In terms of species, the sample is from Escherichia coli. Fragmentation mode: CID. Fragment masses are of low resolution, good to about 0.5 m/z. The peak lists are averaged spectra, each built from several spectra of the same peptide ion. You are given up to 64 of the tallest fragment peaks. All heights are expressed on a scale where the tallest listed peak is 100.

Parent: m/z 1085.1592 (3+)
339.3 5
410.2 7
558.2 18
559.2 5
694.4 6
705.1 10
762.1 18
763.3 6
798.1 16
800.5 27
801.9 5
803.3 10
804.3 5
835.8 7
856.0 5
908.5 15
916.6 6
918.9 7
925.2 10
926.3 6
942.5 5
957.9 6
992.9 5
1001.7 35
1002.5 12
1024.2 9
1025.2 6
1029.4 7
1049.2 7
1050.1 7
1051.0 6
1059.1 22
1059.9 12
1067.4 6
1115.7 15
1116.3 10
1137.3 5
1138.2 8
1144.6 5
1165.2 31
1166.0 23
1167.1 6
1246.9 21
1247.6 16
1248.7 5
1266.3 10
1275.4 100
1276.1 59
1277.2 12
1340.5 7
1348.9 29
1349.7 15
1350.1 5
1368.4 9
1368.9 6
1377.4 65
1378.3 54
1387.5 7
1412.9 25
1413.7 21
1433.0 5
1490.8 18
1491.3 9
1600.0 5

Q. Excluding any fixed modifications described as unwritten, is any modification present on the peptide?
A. Yes - cyclisation to pyroglutamate on Q1 and carbamidomethylation on C4.

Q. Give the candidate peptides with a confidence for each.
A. Q(pyro)TGC(cam)AGFGYVLDSVSEPDKDDLLFEHDGAK, 0.99

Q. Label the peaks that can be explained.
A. 1275.4 -> y23++, 1377.4 -> y25++, 1001.7 -> y18++, 1165.2 -> y21++, 1348.9 -> y24++, 800.5 -> y14++, 1412.9 -> y26++, 1059.1 -> y19++, 1246.9 -> y22++, 558.2 -> b6, 762.1 -> b8, 908.5 -> y16++, 1115.7 -> y20++, 1266.3 -> y23-H2O++, 803.3 -> y7, 705.1 -> b7, 925.2 -> b9 or b18-H2O++, 1024.2 -> b10, 1368.4 -> y25-H2O++, 1387.5 -> y12, 1029.4 -> y9, 694.4 -> y12++, 1025.2 -> b10 M+1, 916.6 -> y8, 957.9 -> y17++, 856.0 -> y15-H2O++, 559.2 -> b6 M+1, 1144.6 -> y10, 804.3 -> y7 M+1

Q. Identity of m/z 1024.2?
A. The peak at m/z 1024.2 is assigned to b10, which represents the first 10 residues (QTGCAGFGYV), charge 1+.

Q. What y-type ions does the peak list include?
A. y7, y8, y9, y10, y12, y14, y16, y17, y18, y19, y20, y21, y22, y23, y24, y25 and y26.

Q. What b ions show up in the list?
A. b6, b7, b8 and b10.

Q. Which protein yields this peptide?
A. Iron-sulfur cluster assembly protein SufA (sufA, P77667), residues 47 to 76.